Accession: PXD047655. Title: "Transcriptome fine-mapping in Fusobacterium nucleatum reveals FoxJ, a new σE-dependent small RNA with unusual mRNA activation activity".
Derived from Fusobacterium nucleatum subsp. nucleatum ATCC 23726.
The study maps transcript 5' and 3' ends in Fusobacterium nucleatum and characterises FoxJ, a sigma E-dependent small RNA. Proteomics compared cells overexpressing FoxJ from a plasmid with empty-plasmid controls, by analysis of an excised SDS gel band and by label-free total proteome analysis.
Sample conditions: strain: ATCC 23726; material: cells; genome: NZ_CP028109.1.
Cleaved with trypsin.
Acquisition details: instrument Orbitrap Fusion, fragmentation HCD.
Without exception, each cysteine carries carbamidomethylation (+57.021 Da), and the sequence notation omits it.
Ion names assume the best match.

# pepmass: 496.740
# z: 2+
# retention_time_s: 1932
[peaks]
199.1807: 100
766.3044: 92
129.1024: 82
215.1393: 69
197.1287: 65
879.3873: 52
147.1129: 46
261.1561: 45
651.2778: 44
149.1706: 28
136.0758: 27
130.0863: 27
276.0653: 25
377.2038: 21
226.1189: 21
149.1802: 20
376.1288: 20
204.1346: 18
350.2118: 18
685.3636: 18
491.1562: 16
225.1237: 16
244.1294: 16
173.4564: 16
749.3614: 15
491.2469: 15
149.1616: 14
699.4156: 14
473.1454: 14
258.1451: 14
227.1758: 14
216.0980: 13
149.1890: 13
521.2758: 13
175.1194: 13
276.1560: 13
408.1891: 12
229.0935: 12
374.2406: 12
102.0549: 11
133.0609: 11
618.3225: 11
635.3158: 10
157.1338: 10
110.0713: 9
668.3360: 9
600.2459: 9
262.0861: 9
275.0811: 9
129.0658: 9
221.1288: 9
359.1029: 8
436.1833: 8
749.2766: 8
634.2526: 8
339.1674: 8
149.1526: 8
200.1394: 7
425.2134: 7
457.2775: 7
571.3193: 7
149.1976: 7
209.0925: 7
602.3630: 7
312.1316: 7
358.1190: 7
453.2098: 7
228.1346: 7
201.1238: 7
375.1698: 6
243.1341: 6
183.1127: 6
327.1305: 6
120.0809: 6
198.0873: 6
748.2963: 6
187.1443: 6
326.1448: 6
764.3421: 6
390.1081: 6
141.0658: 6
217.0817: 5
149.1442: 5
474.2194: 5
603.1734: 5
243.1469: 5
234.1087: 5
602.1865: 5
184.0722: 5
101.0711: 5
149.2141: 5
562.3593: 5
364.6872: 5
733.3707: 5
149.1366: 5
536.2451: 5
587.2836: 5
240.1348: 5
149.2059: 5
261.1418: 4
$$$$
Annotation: 102.0549 = E immonium | 129.1024 = y1-H2O | 130.0863 = y1-NH3 | 147.1129 = y1 | 199.1807 = a2 | 227.1758 = b2 | 258.1451 = y2-H2O | 276.1560 = y2 | 326.1448 = y5++ | 358.1190 = int CNT-H2O | 376.1288 = int CNT | 377.2038 = y3 | 390.1081 = int DCN | 474.2194 = y4-NH3 | 491.1562 = int DCNT | 491.2469 = y4 | 634.2526 = y5-NH3 | 651.2778 = y5 | 748.2963 = y6-H2O | 749.2766 = y6-NH3 | 766.3044 = y6 | 879.3873 = y7
Top candidate: ILDCNTEK
Assignment confidence: confident
Calculated mass: 991.4644 Da; Cleavages seen: 7 of 7; Protein's organism: Fusobacterium nucleatum; Neutral mass: 991.465 Da; Residues whose order the peaks leave open: none